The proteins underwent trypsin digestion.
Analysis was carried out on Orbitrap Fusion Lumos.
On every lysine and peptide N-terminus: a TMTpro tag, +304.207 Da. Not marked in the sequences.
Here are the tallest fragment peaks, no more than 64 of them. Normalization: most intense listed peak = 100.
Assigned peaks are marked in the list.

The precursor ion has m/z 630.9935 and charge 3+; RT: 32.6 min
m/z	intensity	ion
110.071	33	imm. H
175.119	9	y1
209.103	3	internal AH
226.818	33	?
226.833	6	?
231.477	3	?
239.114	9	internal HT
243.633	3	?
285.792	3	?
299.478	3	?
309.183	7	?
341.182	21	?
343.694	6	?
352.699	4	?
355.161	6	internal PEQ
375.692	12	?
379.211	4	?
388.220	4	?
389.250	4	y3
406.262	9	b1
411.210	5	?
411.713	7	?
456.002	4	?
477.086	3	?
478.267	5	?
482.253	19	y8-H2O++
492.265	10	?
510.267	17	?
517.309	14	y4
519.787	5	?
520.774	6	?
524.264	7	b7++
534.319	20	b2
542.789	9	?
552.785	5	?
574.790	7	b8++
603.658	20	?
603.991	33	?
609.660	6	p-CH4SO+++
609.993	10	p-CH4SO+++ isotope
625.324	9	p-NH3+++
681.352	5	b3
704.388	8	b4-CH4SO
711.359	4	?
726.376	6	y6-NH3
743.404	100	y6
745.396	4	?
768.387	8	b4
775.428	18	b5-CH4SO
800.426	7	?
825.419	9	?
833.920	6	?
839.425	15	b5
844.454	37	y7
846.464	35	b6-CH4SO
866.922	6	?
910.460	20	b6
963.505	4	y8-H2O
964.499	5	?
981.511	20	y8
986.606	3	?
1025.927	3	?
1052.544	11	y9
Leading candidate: TQM(ox)SAAHTPEQITR
How sure: very high, 99%
Elemental formula: C72[13C]7H132N22[15N]2O27S
Calculated mass: 1889.9590 Da
Error: -0.2 ppm
Share of listed intensity explained: 61%
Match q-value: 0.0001
Precursor neutral mass: 1889.959 Da
Stretches of unproven order: P9-E10, I12-T13